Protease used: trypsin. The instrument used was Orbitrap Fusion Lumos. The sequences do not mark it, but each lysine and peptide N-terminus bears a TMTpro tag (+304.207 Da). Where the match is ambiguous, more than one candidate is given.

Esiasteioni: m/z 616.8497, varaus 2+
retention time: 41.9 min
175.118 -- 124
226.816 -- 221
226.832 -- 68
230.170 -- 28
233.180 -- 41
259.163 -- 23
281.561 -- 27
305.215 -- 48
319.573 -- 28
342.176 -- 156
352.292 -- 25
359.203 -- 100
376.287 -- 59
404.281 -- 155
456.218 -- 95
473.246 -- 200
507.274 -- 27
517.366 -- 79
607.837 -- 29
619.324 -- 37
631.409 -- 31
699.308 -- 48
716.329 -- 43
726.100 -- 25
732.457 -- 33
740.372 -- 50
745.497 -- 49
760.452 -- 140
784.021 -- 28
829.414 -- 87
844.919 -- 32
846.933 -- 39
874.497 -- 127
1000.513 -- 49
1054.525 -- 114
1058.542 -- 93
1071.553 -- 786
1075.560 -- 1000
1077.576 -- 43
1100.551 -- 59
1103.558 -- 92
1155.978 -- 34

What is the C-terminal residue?
Arginine, symbol R.

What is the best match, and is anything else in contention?
VLNENPSR
How sure: 0.99
Could also be: nothing close

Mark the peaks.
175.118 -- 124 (y1+)
226.816 -- 221 (none)
226.832 -- 68 (none)
230.170 -- 28 (none)
233.180 -- 41 (none)
259.163 -- 23 (none)
281.561 -- 27 (none)
305.215 -- 48 (intact tag)
319.573 -- 28 (none)
342.176 -- 156 (y3-NH3+)
352.292 -- 25 (none)
359.203 -- 100 (y3+)
376.287 -- 59 (a1+)
404.281 -- 155 (b1+)
456.218 -- 95 (y4-NH3+)
473.246 -- 200 (y4+)
507.274 -- 27 (none)
517.366 -- 79 (b2+)
607.837 -- 29 (precursor-H2O++)
619.324 -- 37 (none)
631.409 -- 31 (b3+)
699.308 -- 48 (y6-NH3+)
716.329 -- 43 (y6+)
726.100 -- 25 (none)
732.457 -- 33 (a4+)
740.372 -- 50 (none)
745.497 -- 49 (none)
760.452 -- 140 (b4+)
784.021 -- 28 (none)
829.414 -- 87 (y7+)
844.919 -- 32 (none)
846.933 -- 39 (none)
874.497 -- 127 (b5+)
1000.513 -- 49 (none)
1054.525 -- 114 (none)
1058.542 -- 93 (none)
1071.553 -- 786 (none)
1075.560 -- 1000 (none)
1077.576 -- 43 (none)
1100.551 -- 59 (none)
1103.558 -- 92 (none)
1155.978 -- 34 (none)

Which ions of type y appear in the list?
y1, y3, y4, y6 and y7.

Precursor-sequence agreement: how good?
Calculated m/z: 616.8495; error: +0.2 ppm.

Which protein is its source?
Two-component system response regulator (Bd3490, Q6MHQ0), residues 68 to 75.

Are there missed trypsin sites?
No missed cleavages.